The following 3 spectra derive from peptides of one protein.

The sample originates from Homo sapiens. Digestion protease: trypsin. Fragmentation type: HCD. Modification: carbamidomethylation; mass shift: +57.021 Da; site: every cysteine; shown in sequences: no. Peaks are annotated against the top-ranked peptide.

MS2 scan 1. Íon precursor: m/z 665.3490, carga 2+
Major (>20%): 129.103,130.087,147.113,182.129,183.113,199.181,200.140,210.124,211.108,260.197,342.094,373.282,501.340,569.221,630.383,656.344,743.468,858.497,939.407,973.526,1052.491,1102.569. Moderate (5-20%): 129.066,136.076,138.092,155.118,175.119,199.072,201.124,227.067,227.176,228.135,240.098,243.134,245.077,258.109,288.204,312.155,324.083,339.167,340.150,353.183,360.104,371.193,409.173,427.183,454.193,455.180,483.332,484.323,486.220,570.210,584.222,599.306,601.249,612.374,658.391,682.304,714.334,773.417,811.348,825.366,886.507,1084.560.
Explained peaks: y(1)-H2O at 129.103 | y(1)-NH3 at 130.087 | y(1) at 147.113 | int(LL-CO) at 199.181 | a(2) at 200.140 | b(2)-H2O at 210.124 | b(2)-NH3 at 211.108 | int(ED-H2O) at 227.067 | int(LL) at 227.176 | b(2) at 228.135 | int(IQ(+0.98)) at 243.134 | int(ED) at 245.077 | int(Q(+0.98)Q) at 258.109 | y(2) at 260.197 | b(3)-H2O at 339.167 | b(3)-NH3 at 340.150 | int(EDD-H2O) at 342.094 | int(EDD) at 360.104 | int(IQ(+0.98)Q) at 371.193 | y(3) at 373.282 | b(4)-H2O at 454.193 | b(4)-NH3 at 455.180 | y(4)-H2O at 483.332 | int(DIQ(+0.98)Q) at 486.220 | y(4) at 501.340 | b(5)-H2O at 569.221 | b(5)-NH3 at 570.210 | y(5) at 630.383 | prec-H2O^2 at 656.344 | b(6)-H2O at 682.304 | y(6) at 743.468 | b(7)-H2O at 811.348 | y(7) at 858.497 | b(8)-H2O at 939.407 | y(8) at 973.526 | b(9)-H2O at 1052.491 | y(9)-H2O at 1084.560 | y(9) at 1102.569
Best hit: QVEDDIQ(+0.98)QLLK (very high)

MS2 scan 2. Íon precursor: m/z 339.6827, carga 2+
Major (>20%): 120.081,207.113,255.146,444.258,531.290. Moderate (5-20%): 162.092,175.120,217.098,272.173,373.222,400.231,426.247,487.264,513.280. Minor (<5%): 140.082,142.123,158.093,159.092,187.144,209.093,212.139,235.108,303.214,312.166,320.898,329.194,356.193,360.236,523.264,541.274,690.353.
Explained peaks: Imm-F at 120.081 | y(1)-NH3 at 158.093 | y(1) at 175.120 | a(2) at 207.113 | b(2)-H2O at 217.098 | b(2) at 235.108 | y(2)-NH3 at 255.146 | y(2) at 272.173 | y(3)-NH3 at 356.193 | y(3) at 373.222 | y(4)-H2O at 426.247 | y(4) at 444.258 | y(5)-H2O at 513.280 | y(5) at 531.290
Best hit: FSATPR (very high)

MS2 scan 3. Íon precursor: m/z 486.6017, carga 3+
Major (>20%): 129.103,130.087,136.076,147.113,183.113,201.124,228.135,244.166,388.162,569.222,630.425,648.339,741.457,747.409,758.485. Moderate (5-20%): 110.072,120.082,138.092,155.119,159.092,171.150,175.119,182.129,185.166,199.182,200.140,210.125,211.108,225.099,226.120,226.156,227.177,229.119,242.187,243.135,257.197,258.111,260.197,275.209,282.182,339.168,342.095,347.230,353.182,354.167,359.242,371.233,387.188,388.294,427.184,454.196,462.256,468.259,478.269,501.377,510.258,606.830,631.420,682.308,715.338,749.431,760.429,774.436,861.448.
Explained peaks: y(1)-H2O at 129.103 | y(1)-NH3 at 130.087 | y(1) at 147.113 | a(2) at 200.140 | b(2)-H2O at 210.125 | b(2)-NH3 at 211.108 | b(2) at 228.135 | y(2)-H2O at 257.197 | y(2) at 275.209 | b(3)-H2O at 339.168 | y(6)-NH3^2 at 371.233 | y(3) at 388.294 | b(4)-H2O at 454.196 | y(4) at 501.377 | b(5)-H2O at 569.222 | y(10)-H2O^2 at 606.830 | y(5) at 630.425 | b(6)-H2O at 682.308 | y(6)-NH3 at 741.457 | y(6) at 758.485
Best hit: QVEDDIQQ(+0.98)LLKK (very high)

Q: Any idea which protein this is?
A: 26S proteasome regulatory subunit 7 (PSMC2, P35998).

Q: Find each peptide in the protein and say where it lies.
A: QVEDDIQQLLK (47-57), QVEDDIQQLLKK (47-58), FSATPR (423-428).

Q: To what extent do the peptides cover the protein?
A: 4% (18 of 433 residues).